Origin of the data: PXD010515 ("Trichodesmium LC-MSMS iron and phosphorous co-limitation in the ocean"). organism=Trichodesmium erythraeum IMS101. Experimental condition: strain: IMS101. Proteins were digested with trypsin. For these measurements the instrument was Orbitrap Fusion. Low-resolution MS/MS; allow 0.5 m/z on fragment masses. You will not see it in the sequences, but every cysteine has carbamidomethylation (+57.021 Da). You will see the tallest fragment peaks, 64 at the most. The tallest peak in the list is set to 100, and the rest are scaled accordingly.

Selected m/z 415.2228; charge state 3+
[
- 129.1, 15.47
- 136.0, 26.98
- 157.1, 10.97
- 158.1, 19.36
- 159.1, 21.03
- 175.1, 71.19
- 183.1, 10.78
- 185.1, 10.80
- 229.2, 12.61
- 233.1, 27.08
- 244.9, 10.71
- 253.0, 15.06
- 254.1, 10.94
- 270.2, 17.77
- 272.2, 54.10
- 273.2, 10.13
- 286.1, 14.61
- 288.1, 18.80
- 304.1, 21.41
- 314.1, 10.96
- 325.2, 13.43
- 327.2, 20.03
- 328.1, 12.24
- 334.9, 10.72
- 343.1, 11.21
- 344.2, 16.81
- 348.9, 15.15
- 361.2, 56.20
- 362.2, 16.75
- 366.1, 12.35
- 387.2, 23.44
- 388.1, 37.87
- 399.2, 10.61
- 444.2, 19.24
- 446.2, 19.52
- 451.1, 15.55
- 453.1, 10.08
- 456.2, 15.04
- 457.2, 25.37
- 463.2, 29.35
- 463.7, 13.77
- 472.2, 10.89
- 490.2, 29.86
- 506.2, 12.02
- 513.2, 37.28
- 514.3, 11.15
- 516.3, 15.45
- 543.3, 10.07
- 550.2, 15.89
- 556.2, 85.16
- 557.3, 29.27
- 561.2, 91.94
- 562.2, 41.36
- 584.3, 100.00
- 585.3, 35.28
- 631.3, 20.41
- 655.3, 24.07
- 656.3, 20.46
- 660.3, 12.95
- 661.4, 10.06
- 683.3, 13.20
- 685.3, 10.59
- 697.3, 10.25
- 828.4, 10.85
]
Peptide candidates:
1. LRGEGAVAEWR (prob. 0.99)
PTMs: none
Chemical formula: C54H86N18O16
Explained intensity: 46%
Bonds covered: 9 of 10
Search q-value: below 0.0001
Source protein: FAD dependent oxidoreductase (Tery_4976, Q10V34)
Location: 115-125
Protein's organism: Trichodesmium erythraeum
Observed mass: 1242.647 Da
Order taken from the database: L1-R2
Matched peaks:
[
- 129.1, 15.47 ?
- 136.0, 26.98 ?
- 157.1, 10.97 y1-H2O
- 158.1, 19.36 y1-NH3
- 159.1, 21.03 imm. W
- 175.1, 71.19 y1
- 183.1, 10.78 ?
- 185.1, 10.80 ?
- 229.2, 12.61 ?
- 233.1, 27.08 ?
- 244.9, 10.71 ?
- 253.0, 15.06 ?
- 254.1, 10.94 ?
- 270.2, 17.77 b2
- 272.2, 54.10 ?
- 273.2, 10.13 ?
- 286.1, 14.61 ?
- 288.1, 18.80 ?
- 304.1, 21.41 ?
- 314.1, 10.96 ?
- 325.2, 13.43 ?
- 327.2, 20.03 b3
- 328.1, 12.24 ?
- 334.9, 10.72 ?
- 343.1, 11.21 ?
- 344.2, 16.81 y2-NH3
- 348.9, 15.15 ?
- 361.2, 56.20 y2
- 362.2, 16.75 y2+i
- 366.1, 12.35 y6^2
- 387.2, 23.44 ?
- 388.1, 37.87 ?
- 399.2, 10.61 ?
- 444.2, 19.24 ?
- 446.2, 19.52 ?
- 451.1, 15.55 ?
- 453.1, 10.08 ?
- 456.2, 15.04 b4
- 457.2, 25.37 ?
- 463.2, 29.35 ?
- 463.7, 13.77 ?
- 472.2, 10.89 y3-H2O
- 490.2, 29.86 y3
- 506.2, 12.02 ?
- 513.2, 37.28 b5
- 514.3, 11.15 b5+i
- 516.3, 15.45 ?
- 543.3, 10.07 y4-H2O
- 550.2, 15.89 ?
- 556.2, 85.16 ?
- 557.3, 29.27 ?
- 561.2, 91.94 y4
- 562.2, 41.36 y4+i
- 584.3, 100.00 b6
- 585.3, 35.28 b6+i
- 631.3, 20.41 ?
- 655.3, 24.07 ?
- 656.3, 20.46 ?
- 660.3, 12.95 y5
- 661.4, 10.06 ?
- 683.3, 13.20 b7
- 685.3, 10.59 ?
- 697.3, 10.25 ?
- 828.4, 10.85 ?
]